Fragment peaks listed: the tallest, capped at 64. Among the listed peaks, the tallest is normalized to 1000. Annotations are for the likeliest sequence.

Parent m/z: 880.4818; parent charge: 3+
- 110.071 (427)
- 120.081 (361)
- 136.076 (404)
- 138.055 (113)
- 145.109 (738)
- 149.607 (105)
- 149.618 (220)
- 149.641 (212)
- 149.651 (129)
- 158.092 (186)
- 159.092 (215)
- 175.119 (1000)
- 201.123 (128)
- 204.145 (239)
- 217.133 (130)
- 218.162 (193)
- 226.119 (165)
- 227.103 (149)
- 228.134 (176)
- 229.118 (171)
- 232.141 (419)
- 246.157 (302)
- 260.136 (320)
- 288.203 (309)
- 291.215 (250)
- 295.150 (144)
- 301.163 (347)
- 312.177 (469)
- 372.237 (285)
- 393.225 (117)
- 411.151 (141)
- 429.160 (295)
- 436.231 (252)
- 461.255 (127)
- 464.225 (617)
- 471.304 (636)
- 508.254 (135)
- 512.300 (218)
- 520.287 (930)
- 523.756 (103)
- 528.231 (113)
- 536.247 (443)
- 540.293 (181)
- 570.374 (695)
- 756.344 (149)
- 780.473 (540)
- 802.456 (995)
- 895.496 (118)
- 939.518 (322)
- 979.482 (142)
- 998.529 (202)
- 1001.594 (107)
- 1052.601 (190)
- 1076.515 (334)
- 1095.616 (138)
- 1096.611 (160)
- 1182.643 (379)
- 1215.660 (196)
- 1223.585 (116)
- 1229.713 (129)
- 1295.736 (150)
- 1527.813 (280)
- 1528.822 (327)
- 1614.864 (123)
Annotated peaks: {"175.119": "y1", "232.141": "y2", "802.456": "y8", "939.518": "y9", "1052.601": "y10", "1215.660": "y11", "372.237": "b2", "471.304": "b3", "570.374": "b4", "998.529": "b8", "158.092": "y1-NH3", "461.255": "y4-NH3", "226.119": "int PGA", "228.134": "int GAV", "429.160": "int PESD", "528.231": "int PESDV", "110.071": "imm(H)", "120.081": "imm(F)", "136.076": "imm(Y)", "145.109": "whole tag"}
Sequence: [iTRAQ4plex]-VQVVPESDVVEVYLHPGAVVFGR (0.90)
Chemical formula: C119[13C]3H191N30[15N]O34; Theoretical neutral mass: 2638.4241 Da; Precursor error: -0.2 ppm; Cleavages seen: 10 of 22; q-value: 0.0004; Source protein: Mitochondrial inner membrane m-AAA protease component paraplegin (Spg7, Q3ULF4); Taxon: Mus musculus; Residues whose order the peaks leave open: V1-Q2, P5-D8, V9-V12, P16-F21

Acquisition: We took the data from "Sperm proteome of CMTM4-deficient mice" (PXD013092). Sample species: Mus musculus. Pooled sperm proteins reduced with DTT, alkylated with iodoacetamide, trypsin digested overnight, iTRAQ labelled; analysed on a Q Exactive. Conditions of this sample: material: sperm; itraq mix: Cmtm4 knockout and wild type. Proteins were digested with trypsin. The instrument was Q Exactive.